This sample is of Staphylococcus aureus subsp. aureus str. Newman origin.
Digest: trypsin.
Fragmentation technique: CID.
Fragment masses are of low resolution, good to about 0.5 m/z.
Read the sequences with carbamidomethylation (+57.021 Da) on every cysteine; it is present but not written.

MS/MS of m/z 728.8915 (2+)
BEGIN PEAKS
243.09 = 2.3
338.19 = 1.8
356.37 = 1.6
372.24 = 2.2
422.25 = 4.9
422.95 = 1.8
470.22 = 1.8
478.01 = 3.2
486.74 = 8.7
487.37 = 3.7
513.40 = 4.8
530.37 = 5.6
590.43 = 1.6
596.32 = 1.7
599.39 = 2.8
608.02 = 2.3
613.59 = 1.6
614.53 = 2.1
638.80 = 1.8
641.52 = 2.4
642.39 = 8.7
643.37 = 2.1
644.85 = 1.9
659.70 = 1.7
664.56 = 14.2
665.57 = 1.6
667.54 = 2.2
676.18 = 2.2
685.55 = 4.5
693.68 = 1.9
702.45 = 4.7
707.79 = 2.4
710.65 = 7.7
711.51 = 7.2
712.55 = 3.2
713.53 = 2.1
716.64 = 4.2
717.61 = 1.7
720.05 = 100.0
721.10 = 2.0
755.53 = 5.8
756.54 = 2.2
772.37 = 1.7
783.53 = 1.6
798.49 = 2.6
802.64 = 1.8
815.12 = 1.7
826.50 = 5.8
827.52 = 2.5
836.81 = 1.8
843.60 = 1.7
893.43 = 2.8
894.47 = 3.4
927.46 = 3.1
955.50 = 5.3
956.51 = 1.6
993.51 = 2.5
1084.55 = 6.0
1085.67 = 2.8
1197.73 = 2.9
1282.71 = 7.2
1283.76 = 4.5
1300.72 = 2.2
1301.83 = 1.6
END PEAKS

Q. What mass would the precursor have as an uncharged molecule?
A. The m/z less the proton mass (1.00728), all multiplied by 2, is 1455.768 Da.

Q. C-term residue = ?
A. R = arginine.

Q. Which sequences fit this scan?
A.
- EIIEEALEQARR (secure, 99%)

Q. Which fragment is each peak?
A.
243.09	b2
422.25	y7++
486.74	y8++
513.40	y4-NH3
530.37	y4
608.02	y10++
614.53	b5
641.52	y5-H2O
642.39	y5-NH3
643.37	y5-NH3 13C
664.56	y11++
685.55	b6
720.05	precursor-H2O++
755.53	y6-NH3
756.54	y6-NH3 13C
798.49	b7
826.50	y7-NH3
827.52	y7-NH3 13C
927.46	b8
955.50	y8-NH3
956.51	y8-NH3 13C
1084.55	y9-NH3
1085.67	y9-NH3 13C
1197.73	y10-NH3
1282.71	b11
1283.76	b11 13C

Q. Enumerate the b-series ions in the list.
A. b2, b5, b6, b7, b8 and b11.

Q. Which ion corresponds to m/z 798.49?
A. The peak at m/z 798.49 is assigned to b7, which represents the first 7 residues (EIIEEAL), charge 1+.

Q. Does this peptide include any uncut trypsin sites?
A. 1, after R11.